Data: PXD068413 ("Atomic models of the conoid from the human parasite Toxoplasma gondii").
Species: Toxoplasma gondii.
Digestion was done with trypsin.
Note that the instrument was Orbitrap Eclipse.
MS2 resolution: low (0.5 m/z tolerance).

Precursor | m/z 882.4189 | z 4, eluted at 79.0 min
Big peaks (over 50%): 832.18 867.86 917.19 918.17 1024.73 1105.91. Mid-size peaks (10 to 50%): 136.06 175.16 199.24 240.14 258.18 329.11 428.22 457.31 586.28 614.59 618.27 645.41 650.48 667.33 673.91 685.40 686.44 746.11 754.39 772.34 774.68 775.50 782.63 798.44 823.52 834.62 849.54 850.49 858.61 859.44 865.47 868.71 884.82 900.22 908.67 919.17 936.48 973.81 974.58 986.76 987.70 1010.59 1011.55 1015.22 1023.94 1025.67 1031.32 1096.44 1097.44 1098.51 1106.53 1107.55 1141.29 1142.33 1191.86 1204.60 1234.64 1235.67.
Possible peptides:
* GTVAQEVSSSGAATAYTLVADGGAQHSPQSMASFSR (prob. 0.99)
Molecular formula: C147H232N44O55S
Monoisotopic mass: 3525.6430 Da
Intensity explained: 53%
Cleavages seen: 20 of 35
Source protein: Uncharacterized protein (TGME49_225690, S8G5U5)
Protein positions: 884-919
Species: Toxoplasma gondii
Stretches of unproven order: G1-V3, S9-A13, G23-Q25, P28-S35
Matched peaks:
175.16	y1+
1010.59	y9+
1097.44	y10+
1234.64	y11+
746.11	y14++
774.68	y15++
832.18	y16++
867.86	y17++
917.19	y18++
973.81	y19++
1023.94	y20++
1105.91	y21++
1141.29	y22++
1191.86	y23++
258.18	b3+
329.11	b4+
457.31	b5+
586.28	b6+
685.40	b7+
772.34	b8+
240.14	b3-H2O+
667.33	b7-H2O+
754.39	b8-H2O+
136.06	immonium Y
686.44	b7+ 13C
1011.55	y9+ 13C
1098.51	y10+ 13C